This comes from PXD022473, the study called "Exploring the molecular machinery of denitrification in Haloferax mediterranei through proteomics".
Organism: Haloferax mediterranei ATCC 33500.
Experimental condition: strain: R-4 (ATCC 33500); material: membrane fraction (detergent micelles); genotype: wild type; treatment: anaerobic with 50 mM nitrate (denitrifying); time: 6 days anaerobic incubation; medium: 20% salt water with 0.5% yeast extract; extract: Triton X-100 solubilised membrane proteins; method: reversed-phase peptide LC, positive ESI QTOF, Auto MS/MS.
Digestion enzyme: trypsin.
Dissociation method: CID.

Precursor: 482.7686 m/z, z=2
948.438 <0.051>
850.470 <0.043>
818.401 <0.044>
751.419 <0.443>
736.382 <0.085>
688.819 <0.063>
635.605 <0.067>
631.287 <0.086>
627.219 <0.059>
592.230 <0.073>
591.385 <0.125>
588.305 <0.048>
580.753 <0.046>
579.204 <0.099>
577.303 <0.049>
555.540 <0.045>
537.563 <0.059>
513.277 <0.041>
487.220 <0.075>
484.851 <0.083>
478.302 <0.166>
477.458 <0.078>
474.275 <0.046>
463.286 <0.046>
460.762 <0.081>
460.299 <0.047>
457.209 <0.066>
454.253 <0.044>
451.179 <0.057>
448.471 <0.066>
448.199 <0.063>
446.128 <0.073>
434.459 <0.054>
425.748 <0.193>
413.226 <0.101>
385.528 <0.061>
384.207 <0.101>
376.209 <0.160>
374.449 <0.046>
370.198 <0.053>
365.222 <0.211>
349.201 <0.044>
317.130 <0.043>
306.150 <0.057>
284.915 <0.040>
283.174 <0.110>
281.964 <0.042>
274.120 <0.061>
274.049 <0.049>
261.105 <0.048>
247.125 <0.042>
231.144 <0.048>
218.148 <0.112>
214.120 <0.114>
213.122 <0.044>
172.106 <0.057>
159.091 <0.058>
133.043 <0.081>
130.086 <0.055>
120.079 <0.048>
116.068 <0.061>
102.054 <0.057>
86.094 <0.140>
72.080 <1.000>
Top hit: GGVC(cam)ILFAK
Match confidence: high, 99%
PTMs: carbamidomethylation on C4
Matched intensity: 52%
Bond coverage: 7 of 8
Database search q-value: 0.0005
From protein: Acyl-CoA dehydrogenase (caiA, I3R844)
Precursor neutral mass: 963.523 Da
Residues whose order the peaks leave open: A8-K9
Interpreted peaks:
218.148 → y2
365.222 → y3
478.302 → y4
591.385 → y5
751.419 → y6
376.209 → y6++
850.470 → y7
425.748 → y7++
454.253 → y8++
214.120 → b3
130.086 → y1-NH3
231.144 → y4-NH3++
274.120 → internal C(cam)I
317.130 → internal GVC(cam)
72.080 → imm(V)
86.094 → imm(L/I)
120.079 → imm(F)
133.043 → imm(C(cam))